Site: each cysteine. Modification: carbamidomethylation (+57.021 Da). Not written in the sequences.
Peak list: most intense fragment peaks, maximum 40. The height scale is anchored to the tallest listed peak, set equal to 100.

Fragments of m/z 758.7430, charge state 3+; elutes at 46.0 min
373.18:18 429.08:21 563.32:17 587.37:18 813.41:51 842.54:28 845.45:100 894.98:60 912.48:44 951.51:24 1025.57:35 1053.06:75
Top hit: GLSDLVTDTDKASEAAILEVVK
Estimated probability: 60%
Next best: none of these (prob. 40%)
Measured neutral mass: 2273.207 Da
Annotation:
- b4, 373.18
- y5, 587.37
- y8, 842.54
- y16(2+), 845.45
- y17(2+), 894.98
- y18(2+), 951.51

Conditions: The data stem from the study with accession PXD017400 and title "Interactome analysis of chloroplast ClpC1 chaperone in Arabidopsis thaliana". Species sampled: Arabidopsis thaliana. In vivo substrate trapping of the chloroplast chaperone CLPC1 in Arabidopsis thaliana. Rosette leaf extracts from plants expressing STREPII-tagged CLPC1 wild type or a Walker B trap mutant were affinity purified and analysed by gel-slice LC-MS/MS to find enriched interactors. Conditions of this sample: material: rosette leaf, StrepTactin affinity eluate. enzyme=trypsin. Mass spectrometer used: Q Exactive.